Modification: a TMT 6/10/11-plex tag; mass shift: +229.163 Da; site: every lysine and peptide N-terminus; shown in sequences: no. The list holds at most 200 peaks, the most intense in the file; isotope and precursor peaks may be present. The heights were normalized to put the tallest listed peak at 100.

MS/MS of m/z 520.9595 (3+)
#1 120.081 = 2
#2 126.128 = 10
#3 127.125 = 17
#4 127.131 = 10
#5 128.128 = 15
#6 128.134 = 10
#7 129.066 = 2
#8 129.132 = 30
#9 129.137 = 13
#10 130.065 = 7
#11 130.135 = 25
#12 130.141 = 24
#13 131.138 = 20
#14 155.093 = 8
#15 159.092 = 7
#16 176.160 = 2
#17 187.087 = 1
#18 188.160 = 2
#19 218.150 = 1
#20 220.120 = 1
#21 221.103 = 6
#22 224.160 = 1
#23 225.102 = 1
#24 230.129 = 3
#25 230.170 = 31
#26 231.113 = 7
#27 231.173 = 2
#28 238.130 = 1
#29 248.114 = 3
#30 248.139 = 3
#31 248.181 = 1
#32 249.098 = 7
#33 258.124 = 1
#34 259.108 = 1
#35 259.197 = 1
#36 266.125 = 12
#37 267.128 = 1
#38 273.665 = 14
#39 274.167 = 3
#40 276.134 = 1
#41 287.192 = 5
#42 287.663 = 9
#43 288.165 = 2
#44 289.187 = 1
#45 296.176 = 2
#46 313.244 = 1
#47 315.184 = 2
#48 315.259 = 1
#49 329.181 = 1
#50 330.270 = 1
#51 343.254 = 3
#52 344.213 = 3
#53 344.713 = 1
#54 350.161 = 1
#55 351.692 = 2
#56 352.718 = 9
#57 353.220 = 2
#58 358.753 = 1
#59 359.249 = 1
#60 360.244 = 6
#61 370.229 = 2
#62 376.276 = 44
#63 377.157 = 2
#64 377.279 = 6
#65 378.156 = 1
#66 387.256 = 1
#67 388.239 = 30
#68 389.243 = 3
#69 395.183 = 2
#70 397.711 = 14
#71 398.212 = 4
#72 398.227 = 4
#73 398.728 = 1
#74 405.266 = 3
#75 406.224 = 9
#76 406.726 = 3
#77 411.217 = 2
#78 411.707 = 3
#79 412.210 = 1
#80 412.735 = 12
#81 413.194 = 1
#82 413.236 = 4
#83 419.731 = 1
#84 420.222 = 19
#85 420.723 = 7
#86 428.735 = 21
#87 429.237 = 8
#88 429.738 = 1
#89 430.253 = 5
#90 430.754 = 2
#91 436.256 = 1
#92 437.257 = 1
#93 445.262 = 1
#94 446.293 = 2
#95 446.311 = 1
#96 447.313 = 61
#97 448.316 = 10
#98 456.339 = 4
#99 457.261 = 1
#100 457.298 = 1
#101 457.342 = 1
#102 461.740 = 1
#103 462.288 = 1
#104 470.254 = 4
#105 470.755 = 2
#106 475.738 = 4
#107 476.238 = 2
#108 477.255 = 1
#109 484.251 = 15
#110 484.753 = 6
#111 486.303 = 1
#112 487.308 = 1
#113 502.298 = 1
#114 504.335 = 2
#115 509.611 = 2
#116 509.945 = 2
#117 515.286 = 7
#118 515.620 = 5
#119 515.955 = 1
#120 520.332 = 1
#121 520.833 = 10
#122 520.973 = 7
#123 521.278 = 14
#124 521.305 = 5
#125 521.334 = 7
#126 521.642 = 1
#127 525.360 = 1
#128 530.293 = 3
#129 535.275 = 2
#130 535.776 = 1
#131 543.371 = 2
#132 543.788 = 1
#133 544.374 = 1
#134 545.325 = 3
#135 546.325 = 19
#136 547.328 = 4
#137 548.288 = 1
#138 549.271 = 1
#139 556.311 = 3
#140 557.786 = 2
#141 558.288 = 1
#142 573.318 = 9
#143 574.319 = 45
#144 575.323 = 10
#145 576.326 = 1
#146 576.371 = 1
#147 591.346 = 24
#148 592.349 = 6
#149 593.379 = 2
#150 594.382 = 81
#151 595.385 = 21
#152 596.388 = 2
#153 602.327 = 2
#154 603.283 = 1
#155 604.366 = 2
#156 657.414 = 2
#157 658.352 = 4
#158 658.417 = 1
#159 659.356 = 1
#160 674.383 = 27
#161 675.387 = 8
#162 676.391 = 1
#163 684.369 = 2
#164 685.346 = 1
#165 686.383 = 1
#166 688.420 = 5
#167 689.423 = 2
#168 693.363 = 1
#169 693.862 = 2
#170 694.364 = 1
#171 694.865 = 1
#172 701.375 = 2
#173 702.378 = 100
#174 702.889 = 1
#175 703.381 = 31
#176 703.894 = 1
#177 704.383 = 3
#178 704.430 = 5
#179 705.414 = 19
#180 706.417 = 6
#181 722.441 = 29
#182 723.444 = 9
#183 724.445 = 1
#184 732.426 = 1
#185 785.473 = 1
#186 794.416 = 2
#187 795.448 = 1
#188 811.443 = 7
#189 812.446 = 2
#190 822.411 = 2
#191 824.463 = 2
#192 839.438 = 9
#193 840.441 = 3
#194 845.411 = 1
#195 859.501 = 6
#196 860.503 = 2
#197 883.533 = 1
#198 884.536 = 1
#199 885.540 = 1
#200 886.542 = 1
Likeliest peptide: GTWQHQFAK
Confidence: 0.99
Formula: C67[13C]8H111N17[15N]2O17
Calculated monoisotopic mass: 1559.8614 Da
Precursor mass error: -3.1 ppm
Protein's organism: Drosophila melanogaster
Residues whose order the peaks leave open: none
Peak assignments:
120.08 F immonium
126.13 reporter
127.13 reporter
127.13 reporter
128.13 reporter
128.13 reporter
129.13 reporter
129.14 reporter
130.14 reporter
130.14 reporter
131.14 reporter
159.09 W immonium
224.16 y2++
230.17 whole tag
231.17 whole tag isotope
238.13 internal QH-CO
248.14 internal QF-CO
259.20 a1
266.13 internal QH
267.13 internal QH isotope
276.13 internal QF
287.19 b1
359.25 y1-NH3
360.24 a2
370.23 b2-H2O
376.28 y1
377.28 y1 isotope
388.24 b2
389.24 b2 isotope
411.22 b5-H2O++
411.71 b5-NH3++
412.21 b5-NH3++ isotope
413.19 internal HQF
420.22 b5++
420.72 b5++ isotope
430.25 y5++
430.75 y5++ isotope
447.31 y2
448.32 y2 isotope
475.74 b6-NH3++
476.24 b6-NH3++ isotope
484.25 b6++
484.75 b6++ isotope
515.29 precursor-NH3+++
515.62 precursor-NH3+++ isotope
515.96 precursor-NH3+++ 2nd isotope
546.33 a3
547.33 a3 isotope
549.27 b7-NH3++
556.31 b3-H2O
557.79 b7++
558.29 b7++ isotope
574.32 b3
575.32 b3 isotope
576.33 b3 2nd isotope
576.37 y3-H2O
594.38 y3
595.39 y3 isotope
596.39 y3 2nd isotope
674.38 a4
675.39 a4 isotope
676.39 a4 2nd isotope
684.37 b4-H2O
685.35 b4-NH3
702.38 b4
703.38 b4 isotope
704.38 b4 2nd isotope
704.43 y4-H2O
705.41 y4-NH3
706.42 y4-NH3 isotope
722.44 y4
723.44 y4 isotope
724.45 y4 2nd isotope
811.44 a5
812.45 a5 isotope
822.41 b5-NH3
839.44 b5
840.44 b5 isotope
859.50 y5
860.50 y5 isotope

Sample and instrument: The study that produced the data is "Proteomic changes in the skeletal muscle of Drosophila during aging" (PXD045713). Biological source: Drosophila melanogaster. Conditions of this sample: run type: fraction series; strain: w1118; material: thorax (skeletal muscle), male; mixed conditions: age 1 week and 8 weeks; fraction: 2. The peptides result from digestion with trypsin. Precursors were fragmented using HCD; instrument: Orbitrap Fusion.